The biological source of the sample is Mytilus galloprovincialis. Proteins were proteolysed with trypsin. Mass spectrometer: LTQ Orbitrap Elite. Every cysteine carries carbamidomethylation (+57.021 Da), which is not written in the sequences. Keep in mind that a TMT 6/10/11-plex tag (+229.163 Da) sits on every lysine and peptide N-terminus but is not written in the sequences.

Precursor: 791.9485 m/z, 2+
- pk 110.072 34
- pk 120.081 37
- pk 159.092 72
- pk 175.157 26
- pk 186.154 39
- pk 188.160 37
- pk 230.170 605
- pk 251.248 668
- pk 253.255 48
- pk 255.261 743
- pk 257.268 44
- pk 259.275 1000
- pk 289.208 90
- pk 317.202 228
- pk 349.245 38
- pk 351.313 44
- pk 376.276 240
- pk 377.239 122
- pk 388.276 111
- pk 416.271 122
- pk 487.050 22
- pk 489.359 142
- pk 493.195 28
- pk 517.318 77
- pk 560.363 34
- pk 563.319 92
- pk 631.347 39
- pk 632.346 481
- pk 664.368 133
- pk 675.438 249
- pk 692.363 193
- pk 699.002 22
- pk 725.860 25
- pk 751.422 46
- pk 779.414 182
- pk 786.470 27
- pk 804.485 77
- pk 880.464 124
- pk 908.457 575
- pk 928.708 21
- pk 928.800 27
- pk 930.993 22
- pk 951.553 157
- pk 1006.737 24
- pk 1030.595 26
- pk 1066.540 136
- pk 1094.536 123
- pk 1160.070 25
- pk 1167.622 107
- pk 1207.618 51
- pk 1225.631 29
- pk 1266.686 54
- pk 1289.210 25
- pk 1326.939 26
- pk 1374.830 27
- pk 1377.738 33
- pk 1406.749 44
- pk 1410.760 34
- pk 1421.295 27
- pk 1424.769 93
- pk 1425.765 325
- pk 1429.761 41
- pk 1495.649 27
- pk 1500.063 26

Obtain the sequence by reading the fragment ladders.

The neutral mass is 1581.882 Da for the 2+ precursor at m/z 791.9485.

Beginning at water plus a proton (19.018), read the y ions from the C-terminus:
y1 376.276: +357.258 = K(+229.16)
y2 489.359: +113.083 = L/I
y3 675.438: +186.079 = W
y4 804.485: +129.047 = E
y5 951.553: +147.068 = F
y7 1167.622: +216.069 = tentatively D + T, or E + S, order unknown
y8 1266.686: +99.064 = V
Final y -> MH+: 316.20 = S with the terminal +229.16

b ions in order from the N-terminus, measured from a proton (1.007):
b1 317.202: +316.195 = S with the terminal +229.16
b2 416.271: +99.069 = V
b3 517.318: +101.047 = T
b4 632.346: +115.028 = D
b5 779.414: +147.068 = F
b6 908.457: +129.043 = E
b7 1094.536: +186.079 = W
b8 1207.618: +113.082 = L/I
The gap from the last b ion to the whole peptide (MH+, less water) is 357.26, which corresponds to K(+229.16)

matched_peptide = SVTDFEWLK; calculated_mass = 1581.881 Da. These steps cannot tell L from I.

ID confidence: firm, 99%
Assignments: 376.28 = y1+; 489.36 = y2+; 675.44 = y3+; 804.49 = y4+; 951.55 = y5+; 1167.62 = y7+; 1266.69 = y8+; 317.20 = b1+; 416.27 = b2+; 517.32 = b3+; 632.35 = b4+; 779.41 = b5+; 908.46 = b6+; 1094.54 = b7+; 1207.62 = b8+; 786.47 = y4-H2O+; 289.21 = a1+; 388.28 = a2+; 751.42 = a5+; 880.46 = a6+; 1066.54 = a7+; 493.20 = int(TDFE); 120.08 = immonium F; 159.09 = immonium W; 230.17 = intact tag